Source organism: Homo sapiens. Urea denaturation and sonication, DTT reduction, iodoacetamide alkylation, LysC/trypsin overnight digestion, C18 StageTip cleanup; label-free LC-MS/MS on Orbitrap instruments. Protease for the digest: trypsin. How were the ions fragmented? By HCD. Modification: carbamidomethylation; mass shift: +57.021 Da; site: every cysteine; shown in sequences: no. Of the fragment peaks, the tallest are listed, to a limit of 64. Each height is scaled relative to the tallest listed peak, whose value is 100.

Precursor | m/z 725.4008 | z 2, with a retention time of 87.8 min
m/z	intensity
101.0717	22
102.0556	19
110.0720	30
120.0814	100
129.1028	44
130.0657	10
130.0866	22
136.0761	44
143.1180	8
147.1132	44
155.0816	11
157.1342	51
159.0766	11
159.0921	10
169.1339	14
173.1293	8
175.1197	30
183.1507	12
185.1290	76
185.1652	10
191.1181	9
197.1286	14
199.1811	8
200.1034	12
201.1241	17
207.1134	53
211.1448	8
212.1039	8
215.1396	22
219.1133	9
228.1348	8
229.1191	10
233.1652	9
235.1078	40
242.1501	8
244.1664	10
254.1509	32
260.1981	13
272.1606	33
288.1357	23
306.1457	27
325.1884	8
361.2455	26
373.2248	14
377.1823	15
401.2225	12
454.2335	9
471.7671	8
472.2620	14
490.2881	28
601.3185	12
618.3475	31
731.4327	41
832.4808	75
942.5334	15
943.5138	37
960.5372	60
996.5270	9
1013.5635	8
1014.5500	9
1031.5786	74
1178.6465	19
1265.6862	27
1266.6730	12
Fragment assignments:
- 147.1132: y1+
- 260.1981: y2+
- 361.2455: y3+
- 490.2881: y4+
- 618.3475: y5+
- 731.4327: y6+
- 832.4808: y7+
- 960.5372: y8+
- 1031.5786: y9+
- 1178.6465: y10+
- 1265.6862: y11+
- 185.1290: b2+
- 272.1606: b3+
- 129.1028: y1-H2O+
- 130.0866: y1-NH3+
- 601.3185: y5-NH3+
- 942.5334: y8-H2O+
- 943.5138: y8-NH3+
- 471.7671: y8-H2O++
- 1013.5635: y9-H2O+
- 1014.5500: y9-NH3+
- 254.1509: b3-H2O+
- 401.2225: b4-H2O+
- 472.2620: b5-H2O+
- 157.1342: a2+
- 244.1664: a3+
- 159.0766: int. AS
- 191.1181: int. FA-CO
- 197.1286: int. TL-H2O
- 200.1034: int. AQ
- 207.1134: int. SF-CO
- 215.1396: int. TL
- 219.1133: int. FA
- 235.1078: int. SF
- 242.1501: int. LQ
- 288.1357: int. ASF-H2O
- 306.1457: int. ASF
- 377.1823: int. ASFA
- 101.0717: Q immonium
- 102.0556: E immonium
- 120.0814: F immonium
Best match: LASFAQTLQETLK 0.99
PTMs: none | Elemental formula: C65H108N16O21 | Precursor mass error: -0.3 ppm | Source protein: Endonuclease/exonuclease/phosphatase family domain-containing protein 1 (EEPD1, Q7L9B9) | Protein positions: 426-438 | Taxon: Homo sapiens